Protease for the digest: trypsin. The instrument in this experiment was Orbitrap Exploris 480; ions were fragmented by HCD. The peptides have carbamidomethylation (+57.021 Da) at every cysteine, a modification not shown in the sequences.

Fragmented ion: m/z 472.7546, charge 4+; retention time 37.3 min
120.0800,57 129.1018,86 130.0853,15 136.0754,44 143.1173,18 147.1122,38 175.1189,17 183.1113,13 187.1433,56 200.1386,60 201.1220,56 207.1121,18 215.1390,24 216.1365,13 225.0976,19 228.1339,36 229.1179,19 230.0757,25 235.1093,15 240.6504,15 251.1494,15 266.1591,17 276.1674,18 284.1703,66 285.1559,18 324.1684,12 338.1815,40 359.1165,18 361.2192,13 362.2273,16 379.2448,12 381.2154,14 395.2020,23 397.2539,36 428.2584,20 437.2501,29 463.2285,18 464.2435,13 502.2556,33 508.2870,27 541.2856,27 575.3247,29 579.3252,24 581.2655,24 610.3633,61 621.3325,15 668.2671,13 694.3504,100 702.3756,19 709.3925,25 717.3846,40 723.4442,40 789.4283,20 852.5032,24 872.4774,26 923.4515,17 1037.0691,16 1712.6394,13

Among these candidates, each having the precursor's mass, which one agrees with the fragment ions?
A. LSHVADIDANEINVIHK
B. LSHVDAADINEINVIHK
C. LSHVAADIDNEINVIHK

LSHVAADIDNEINVIHK, labeled C. Series b and y, matched ions: 11 for A, 11 for B and 13 for C.

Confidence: 0.99
Identified fragments: 129.1018 y1-H2O, 130.0853 y1-NH3, 147.1122 y1, 183.1113 b2-H2O, 200.1386 internal-IN-CO, 201.1220 b2, 225.0976 internal-SH, 228.1339 internal-IN, 229.1179 internal-DI, 230.0757 internal-DN, 251.1494 internal-IH, 266.1591 y2-H2O, 284.1703 y2, 324.1684 internal-SHV, 338.1815 b3, 359.1165 internal-DNE, 362.2273 y6 2+, 379.2448 y3-H2O, 395.2020 internal-SHVA, 397.2539 y3, 437.2501 b4, 508.2870 b5, 541.2856 y9 2+, 579.3252 b6, 610.3633 y5, 694.3504 b7, 723.4442 y6, 789.4283 b8-H2O